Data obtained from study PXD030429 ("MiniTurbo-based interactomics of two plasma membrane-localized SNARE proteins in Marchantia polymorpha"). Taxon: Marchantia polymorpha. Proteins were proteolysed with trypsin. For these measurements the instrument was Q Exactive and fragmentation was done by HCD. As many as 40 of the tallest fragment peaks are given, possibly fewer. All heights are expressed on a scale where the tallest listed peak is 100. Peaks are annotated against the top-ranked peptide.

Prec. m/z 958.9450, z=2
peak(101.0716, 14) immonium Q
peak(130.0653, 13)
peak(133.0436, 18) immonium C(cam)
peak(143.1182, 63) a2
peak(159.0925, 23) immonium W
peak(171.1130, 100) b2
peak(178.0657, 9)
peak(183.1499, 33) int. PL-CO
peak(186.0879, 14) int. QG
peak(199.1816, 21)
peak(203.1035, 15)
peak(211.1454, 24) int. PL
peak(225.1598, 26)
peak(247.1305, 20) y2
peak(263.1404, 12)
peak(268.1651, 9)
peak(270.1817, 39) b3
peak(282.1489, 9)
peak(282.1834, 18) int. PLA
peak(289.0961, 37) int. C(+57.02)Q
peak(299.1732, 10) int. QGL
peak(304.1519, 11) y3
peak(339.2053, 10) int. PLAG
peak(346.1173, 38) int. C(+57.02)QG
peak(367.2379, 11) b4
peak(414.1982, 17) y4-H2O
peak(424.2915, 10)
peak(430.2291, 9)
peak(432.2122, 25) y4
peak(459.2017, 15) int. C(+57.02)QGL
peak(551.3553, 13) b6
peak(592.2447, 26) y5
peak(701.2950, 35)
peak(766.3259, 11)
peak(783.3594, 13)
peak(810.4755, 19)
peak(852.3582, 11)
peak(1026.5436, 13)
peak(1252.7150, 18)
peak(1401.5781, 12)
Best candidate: GLVPLAGSNNESWC(+57.02)QGLD (confidence 0.90)
Formula: C81H125N23O29S | Precursor error: +1.1 ppm | Share of listed intensity explained: 69% | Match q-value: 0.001 | From protein: Fructose-bisphosphate aldolase (AXG93_4542s1060, A0A176W271) | Location: 150-167 | Specificity: one end was not made by the enzyme